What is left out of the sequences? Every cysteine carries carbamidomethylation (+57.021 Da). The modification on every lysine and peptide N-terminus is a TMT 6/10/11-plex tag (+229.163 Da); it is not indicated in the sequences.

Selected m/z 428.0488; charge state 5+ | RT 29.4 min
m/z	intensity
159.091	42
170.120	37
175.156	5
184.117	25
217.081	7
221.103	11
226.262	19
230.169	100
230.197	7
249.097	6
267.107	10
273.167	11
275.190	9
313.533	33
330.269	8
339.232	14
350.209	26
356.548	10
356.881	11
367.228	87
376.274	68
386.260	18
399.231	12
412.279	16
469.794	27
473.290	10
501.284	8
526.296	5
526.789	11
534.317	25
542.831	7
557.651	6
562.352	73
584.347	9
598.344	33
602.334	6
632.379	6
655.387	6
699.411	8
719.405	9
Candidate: HVKDEQIEHWK (prob. 99%)
Formula: C89[13C]12H157N22[15N]3O25; Calculated monoisotopic mass: 2135.2096 Da; Precursor mass error: -0.9 ppm; Share of listed intensity explained: 82%; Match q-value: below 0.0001
Peak identities: imm W = 159.09, b1 2+ = 184.12, whole tag = 230.17, int EH-H2O = 249.10, int EH = 267.11, y2-NH3 2+ = 273.17, b3 3+ = 275.19, b4 3+ = 313.53, a1 = 339.23, y3 2+ = 350.21, b5 3+ = 356.55, b5 3+ 13C = 356.88, b1 = 367.23, y1 = 376.27, b6 3+ = 399.23, b3 2+ = 412.28, b4 2+ = 469.79, int KD = 473.29, y6-H2O 2+ = 526.30, y6-NH3 2+ = 526.79, b5 2+ = 534.32, y2 = 562.35, b6 2+ = 598.34, int KDE = 602.33, y3 = 699.41, b8 2+ = 719.41

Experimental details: Species sampled: Homo sapiens. Cell pellets lysed in SDT buffer, FASP trypsin digestion, TMT 6-plex labelling, high-pH reverse-phase fractionation, nanoLC C18 separation, Orbitrap data-dependent top10 HCD acquisition in positive mode. The protein sample was treated with trypsin for digestion. Tandem mass spectra were obtained on Orbitrap Fusion by means of HCD fragmentation.